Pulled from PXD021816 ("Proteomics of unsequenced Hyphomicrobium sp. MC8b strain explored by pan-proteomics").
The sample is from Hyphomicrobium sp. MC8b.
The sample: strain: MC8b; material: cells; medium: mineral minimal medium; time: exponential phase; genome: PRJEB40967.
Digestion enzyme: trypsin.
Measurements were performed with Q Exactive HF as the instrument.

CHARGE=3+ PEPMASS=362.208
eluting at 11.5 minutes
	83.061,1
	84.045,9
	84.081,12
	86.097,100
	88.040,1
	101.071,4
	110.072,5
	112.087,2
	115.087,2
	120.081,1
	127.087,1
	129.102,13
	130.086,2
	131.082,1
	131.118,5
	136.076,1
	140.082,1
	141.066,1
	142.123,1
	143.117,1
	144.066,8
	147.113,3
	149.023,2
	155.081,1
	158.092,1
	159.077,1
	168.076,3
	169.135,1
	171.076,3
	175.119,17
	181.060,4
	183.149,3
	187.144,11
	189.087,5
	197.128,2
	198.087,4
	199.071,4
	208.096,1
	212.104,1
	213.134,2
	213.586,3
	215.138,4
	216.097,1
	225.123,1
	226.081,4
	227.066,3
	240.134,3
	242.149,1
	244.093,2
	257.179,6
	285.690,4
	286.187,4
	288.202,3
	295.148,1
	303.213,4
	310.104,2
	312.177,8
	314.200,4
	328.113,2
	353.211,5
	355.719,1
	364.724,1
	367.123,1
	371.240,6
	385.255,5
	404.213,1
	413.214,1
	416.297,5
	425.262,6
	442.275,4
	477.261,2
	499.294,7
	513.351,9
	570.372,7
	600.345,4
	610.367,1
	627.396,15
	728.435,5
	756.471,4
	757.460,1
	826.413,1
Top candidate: IQDTGGPIRK
Est. probability: 99%
Modified residues: none
Formula: C46H81N15O15
Calculated monoisotopic mass: 1083.6037 Da
Share of listed intensity explained: 58%
Cleavages seen: 8 of 9
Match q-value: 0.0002
Protein: Pilus assembly protein CpaC (SAMN04488557_0452, A0A1I7MVF4)
Protein positions: 56-65
Neutral mass: 1083.602 Da
Annotation: 86.097 (imm. L/I); 627.396 (y6); 129.102 (y1-18); 84.081 (imm. K-17); 513.351 (y4); 84.045 (imm. Q-17); 570.372 (y5); 257.179 (y4^2+); 416.297 (y3); 728.435 (y7); 303.213 (y2); 314.200 (y6^2+); 198.087 (internal TGG-18); 286.187 (y2-17); 285.690 (y5^2+); 101.071 (imm. Q); 147.113 (y1); 477.261 (y9-18^2+); 244.093 (internal QD); 112.087 (imm. R-17); 130.086 (y1-17); 155.081 (internal GP); 610.367 (y6-17); 159.077 (internal TG); 216.097 (internal TGG); 212.104 (internal GGP); 364.724 (y7^2+); 131.082 (internal TG-28); 127.087 (internal GP-28); 225.123 (b2-17); 355.719 (y7-18^2+); 141.066 (internal TG-18); 88.040 (imm. D); 242.149 (b2)